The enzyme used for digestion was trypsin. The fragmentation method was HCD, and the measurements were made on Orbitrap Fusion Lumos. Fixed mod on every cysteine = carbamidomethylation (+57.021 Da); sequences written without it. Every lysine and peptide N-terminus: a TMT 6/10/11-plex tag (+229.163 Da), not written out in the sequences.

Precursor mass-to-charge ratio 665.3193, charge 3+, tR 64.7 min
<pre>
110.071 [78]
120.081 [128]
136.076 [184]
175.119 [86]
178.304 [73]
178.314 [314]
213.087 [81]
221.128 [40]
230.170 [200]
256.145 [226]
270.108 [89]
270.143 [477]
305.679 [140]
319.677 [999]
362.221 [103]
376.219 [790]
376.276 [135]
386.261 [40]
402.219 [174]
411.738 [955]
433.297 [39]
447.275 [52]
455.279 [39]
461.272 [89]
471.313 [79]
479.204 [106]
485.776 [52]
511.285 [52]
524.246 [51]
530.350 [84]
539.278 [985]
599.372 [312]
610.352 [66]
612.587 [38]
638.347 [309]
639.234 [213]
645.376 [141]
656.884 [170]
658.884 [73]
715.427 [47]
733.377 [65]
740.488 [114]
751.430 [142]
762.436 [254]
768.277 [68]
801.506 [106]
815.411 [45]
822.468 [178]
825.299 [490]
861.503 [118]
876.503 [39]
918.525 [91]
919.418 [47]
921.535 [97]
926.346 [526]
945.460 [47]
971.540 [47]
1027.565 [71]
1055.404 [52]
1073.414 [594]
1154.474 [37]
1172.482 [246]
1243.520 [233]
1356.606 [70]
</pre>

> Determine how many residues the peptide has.
A total of 16 residues.

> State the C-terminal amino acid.
Residue: arginine (R).

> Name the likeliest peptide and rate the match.
GDHVLAVFTGECGSCR (0.99)

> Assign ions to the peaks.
{"110.071": "H immonium", "120.081": "F immonium", "175.119": "y1", "230.170": "whole tag", "270.143": "b3++", "319.677": "b4++", "376.219": "b5++", "402.219": "b2", "411.738": "b6++", "461.272": "b7++", "479.204": "y4", "511.285": "a3", "539.278": "b3", "610.352": "a4", "638.347": "b4", "639.234": "y5", "751.430": "b5", "768.277": "y6", "822.468": "b6", "825.299": "y7", "921.535": "b7", "926.346": "y8", "1055.404": "y9-H2O", "1073.414": "y9", "1154.474": "y10-H2O", "1172.482": "y10", "1243.520": "y11", "1356.606": "y12"}

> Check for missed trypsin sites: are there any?
Count: 0.